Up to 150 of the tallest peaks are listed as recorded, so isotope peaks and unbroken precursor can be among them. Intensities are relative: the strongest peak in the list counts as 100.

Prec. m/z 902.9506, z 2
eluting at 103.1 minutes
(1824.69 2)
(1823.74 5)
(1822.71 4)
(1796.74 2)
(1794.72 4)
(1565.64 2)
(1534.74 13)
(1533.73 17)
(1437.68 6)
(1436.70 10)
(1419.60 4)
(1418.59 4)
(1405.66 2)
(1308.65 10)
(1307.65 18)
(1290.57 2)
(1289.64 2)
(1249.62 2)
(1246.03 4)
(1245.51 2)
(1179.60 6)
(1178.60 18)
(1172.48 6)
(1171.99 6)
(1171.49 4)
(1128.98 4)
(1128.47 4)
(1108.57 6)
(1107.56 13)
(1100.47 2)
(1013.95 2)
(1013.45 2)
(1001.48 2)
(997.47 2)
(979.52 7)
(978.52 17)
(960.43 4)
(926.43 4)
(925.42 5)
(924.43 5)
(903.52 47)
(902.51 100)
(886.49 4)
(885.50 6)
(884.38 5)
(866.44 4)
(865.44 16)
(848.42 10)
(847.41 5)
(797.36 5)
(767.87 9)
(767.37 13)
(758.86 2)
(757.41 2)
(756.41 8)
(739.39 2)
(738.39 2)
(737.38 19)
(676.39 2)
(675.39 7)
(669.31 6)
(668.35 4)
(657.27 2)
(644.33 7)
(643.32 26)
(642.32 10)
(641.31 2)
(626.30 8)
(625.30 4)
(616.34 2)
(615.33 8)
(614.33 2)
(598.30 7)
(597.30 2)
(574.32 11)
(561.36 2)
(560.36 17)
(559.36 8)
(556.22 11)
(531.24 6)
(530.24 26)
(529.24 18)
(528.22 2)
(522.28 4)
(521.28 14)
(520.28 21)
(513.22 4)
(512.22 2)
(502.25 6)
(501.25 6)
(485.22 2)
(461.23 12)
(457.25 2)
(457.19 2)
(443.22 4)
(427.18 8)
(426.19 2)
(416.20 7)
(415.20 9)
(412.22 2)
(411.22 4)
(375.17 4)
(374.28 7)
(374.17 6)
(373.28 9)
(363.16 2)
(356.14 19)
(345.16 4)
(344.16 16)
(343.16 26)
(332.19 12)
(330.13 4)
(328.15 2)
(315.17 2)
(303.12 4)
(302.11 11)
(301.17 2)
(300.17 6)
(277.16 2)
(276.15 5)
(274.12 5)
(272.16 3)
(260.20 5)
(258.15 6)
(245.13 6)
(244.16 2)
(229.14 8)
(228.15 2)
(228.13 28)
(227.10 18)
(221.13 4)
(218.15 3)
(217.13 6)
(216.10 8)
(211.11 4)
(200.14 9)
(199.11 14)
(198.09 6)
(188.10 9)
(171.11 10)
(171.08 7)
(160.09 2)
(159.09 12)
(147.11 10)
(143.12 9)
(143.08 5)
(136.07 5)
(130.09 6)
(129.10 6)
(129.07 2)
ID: GLTPEEAELQYLENAK - very high
Formula: C79H125N19O29
Mass error: -1.3 ppm
Bond coverage: 14 of 15
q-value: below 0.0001
Source protein: Protein 4.1 homolog,Cytoskeletal protein 4.1,Band 4.1-like protein 1,Band 4.1-like protein 2,Protein 4.1,Band 4.1-like protein 3 (MEDL_32026, A0A8S3SC82)
Taxon: Mytilus edulis
Residues whose order the peaks leave open: G1-L2
Ions assigned:
- y1-H2O, 129.10
- y1-NH3, 130.09
- immonium Y, 136.07
- a2, 143.12
- y1, 147.11
- b2, 171.11
- y2-H2O, 200.14
- y2, 218.15
- a3, 244.16
- b3, 272.16
- y3-NH3, 315.17
- internal-TPE, 328.15
- internal-EEA, 330.13
- y3, 332.19
- internal-PEE, 356.14
- internal-PEEA, 427.18
- y4-H2O, 443.22
- y4, 461.23
- internal-PEEAE, 556.22
- y5, 574.32
- internal-PEEAEL, 669.31
- y6, 737.38
- y6 M+1, 738.39
- y6 M+2, 739.39
- y13-NH3++, 758.86
- y13++, 767.37
- y13++ M+1, 767.87
- y7-NH3, 848.42
- y7, 865.44
- y7 M+1, 866.44
- y8, 978.52
- y8 M+1, 979.52
- y9, 1107.56
- y9 M+1, 1108.57
- y10, 1178.60
- y10 M+1, 1179.60
- y11-H2O, 1289.64
- y11, 1307.65
- y11 M+1, 1308.65
- y12, 1436.70
- y13, 1533.73
- y13 M+1, 1534.74

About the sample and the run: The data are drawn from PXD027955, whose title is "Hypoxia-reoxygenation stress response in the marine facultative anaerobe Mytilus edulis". In terms of species, the sample is from Mytilus edulis. Sample conditions: material: digestive gland mitochondria; extract: phosphoprotein enrichment; treatment: hypoxia-reoxygenation (10 min anoxia, 15 min reoxygenation). The protease used was trypsin. Instrument = Q Exactive.